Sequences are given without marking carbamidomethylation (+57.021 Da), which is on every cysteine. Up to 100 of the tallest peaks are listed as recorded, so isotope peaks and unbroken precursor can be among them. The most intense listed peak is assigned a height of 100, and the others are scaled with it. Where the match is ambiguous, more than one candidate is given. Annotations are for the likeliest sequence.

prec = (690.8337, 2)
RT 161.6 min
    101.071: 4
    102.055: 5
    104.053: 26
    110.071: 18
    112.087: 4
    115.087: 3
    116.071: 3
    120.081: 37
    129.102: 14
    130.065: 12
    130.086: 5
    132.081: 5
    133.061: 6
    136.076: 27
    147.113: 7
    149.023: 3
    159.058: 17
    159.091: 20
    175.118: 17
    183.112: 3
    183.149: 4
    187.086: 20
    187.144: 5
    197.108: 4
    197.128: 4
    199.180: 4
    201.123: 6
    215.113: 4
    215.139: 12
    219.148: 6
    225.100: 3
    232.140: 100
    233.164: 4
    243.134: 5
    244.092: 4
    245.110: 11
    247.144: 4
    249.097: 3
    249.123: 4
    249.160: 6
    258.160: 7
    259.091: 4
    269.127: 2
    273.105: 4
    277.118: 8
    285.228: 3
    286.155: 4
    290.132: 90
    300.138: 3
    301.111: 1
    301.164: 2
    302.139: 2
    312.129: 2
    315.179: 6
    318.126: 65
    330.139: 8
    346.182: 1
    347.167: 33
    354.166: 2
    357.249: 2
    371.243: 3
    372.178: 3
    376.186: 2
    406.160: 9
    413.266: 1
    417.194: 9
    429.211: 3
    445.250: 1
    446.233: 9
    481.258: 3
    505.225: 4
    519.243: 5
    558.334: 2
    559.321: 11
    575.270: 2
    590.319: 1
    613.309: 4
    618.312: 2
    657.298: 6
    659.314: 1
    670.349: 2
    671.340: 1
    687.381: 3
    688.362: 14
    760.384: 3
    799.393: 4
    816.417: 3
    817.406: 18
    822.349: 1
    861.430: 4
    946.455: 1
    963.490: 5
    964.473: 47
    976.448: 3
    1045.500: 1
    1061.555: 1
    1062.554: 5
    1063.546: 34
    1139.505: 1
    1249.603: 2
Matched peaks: y1 +R (175.118), y2 +G (232.140), y3 +N[Deamidated] (347.167), y4 +V (446.233), y5 +L (559.321), y6 +E (688.362), y7 +E (817.406), y8 +F (964.473), y9 +V (1063.546), b2 +MW (318.126), b3 +V (417.194), b6 +FEE (822.349), y2-NH3 (215.113), y3-NH3 (330.139), y4-NH3 (429.211), y6-H2O (670.349), y6-NH3 (671.340), y7-H2O (799.393), y8-H2O (946.455), a2 (290.132), EL-CO internal (215.139), VF-CO internal (219.148), EL internal (243.134), VF internal (247.144), FE-CO internal (249.123), WV-CO internal (258.160), EE internal (259.091), FE internal (277.118), WV internal (286.155), EEL-H2O internal (354.166), EEL internal (372.178), VFE internal (376.186), FEE internal (406.160), VFEE internal (505.225), FEEL internal (519.243), imm(E) (102.055), imm(M) (104.053), imm(R-NH3) (112.087), imm(F) (120.081), imm(W) (159.091)
Proposed peptides:
1. MWVFEELVN[Deamidated]GR (confidence 0.99)
PTMs: deamidation on N9
Molecular formula: C63H93N15O18S
Precursor mass error: -1.1 ppm
Share of listed intensity explained: 69%
Protein match: Glycerol-3-phosphate dehydrogenase [NAD(+)] (C4Q5J8)
Residues: 38-48
Species: Schistosoma mansoni
Residues the ladder does not order: M1-W2

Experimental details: organism=Schistosoma mansoni. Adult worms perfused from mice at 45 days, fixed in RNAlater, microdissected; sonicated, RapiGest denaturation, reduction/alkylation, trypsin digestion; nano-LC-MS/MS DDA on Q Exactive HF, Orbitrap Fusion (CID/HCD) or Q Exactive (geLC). Sample conditions: material: male head; time: adult, 45 days after mouse infection; sex: male. The digestion used trypsin.